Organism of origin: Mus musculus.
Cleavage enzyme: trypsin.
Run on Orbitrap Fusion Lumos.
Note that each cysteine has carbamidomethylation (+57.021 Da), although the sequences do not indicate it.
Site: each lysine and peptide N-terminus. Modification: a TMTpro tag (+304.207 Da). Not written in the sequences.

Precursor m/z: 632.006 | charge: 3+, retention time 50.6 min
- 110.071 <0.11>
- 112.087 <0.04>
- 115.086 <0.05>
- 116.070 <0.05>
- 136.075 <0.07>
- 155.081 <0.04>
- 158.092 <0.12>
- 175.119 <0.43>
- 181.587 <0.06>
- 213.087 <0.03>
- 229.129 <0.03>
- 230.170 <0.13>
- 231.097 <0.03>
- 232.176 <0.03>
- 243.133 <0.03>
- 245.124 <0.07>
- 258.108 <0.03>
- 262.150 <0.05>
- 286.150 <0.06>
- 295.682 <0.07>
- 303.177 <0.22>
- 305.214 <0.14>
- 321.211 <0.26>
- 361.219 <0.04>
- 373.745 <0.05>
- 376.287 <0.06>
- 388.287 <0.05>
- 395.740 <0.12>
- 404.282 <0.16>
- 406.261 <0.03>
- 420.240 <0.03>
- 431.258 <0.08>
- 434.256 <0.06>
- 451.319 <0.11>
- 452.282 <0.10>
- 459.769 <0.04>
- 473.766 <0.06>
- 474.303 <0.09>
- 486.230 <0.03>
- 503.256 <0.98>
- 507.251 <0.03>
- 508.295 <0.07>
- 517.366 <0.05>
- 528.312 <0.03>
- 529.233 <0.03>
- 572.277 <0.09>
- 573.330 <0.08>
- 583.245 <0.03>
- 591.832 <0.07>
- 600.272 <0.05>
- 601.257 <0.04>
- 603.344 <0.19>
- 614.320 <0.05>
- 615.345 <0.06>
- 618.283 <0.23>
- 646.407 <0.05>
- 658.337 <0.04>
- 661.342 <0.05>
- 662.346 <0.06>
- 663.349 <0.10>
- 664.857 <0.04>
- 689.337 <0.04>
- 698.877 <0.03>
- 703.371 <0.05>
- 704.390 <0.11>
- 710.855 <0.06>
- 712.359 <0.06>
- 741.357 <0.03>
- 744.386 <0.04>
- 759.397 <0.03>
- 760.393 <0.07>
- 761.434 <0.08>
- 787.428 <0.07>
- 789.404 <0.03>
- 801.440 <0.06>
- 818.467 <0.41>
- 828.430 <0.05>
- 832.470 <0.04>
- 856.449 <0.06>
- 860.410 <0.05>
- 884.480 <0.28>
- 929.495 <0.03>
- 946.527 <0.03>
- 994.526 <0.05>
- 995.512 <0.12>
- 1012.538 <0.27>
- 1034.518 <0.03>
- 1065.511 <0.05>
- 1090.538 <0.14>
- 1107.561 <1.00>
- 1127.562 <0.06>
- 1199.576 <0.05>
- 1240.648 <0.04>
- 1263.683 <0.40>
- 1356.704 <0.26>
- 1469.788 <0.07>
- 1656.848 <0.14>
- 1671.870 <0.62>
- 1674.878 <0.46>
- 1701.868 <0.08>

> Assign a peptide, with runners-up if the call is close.
ERLDQPM(ox)TEIVSR
Conf.: 0.99

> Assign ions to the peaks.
{"175.119": "y1", "262.150": "y2", "361.219": "y3", "474.303": "y4", "603.344": "y5", "704.390": "y6", "434.256": "b1", "295.682": "b2^2", "818.467": "b4", "946.527": "b5", "473.766": "b5^2", "710.855": "b9^2", "158.092": "y1-NH3", "245.124": "y2-NH3", "787.428": "y7-CH4SO", "884.480": "y8-CH4SO", "1012.538": "y9-CH4SO", "1127.562": "y10-CH4SO", "1240.648": "y11-CH4SO", "573.330": "b2-NH3", "801.440": "b4-NH3", "929.495": "b5-NH3", "1356.704": "b9-CH4SO", "1469.788": "b10-CH4SO", "1701.868": "b12-H2O", "406.261": "a1", "112.087": "R-NH3 immonium", "305.214": "whole tag"}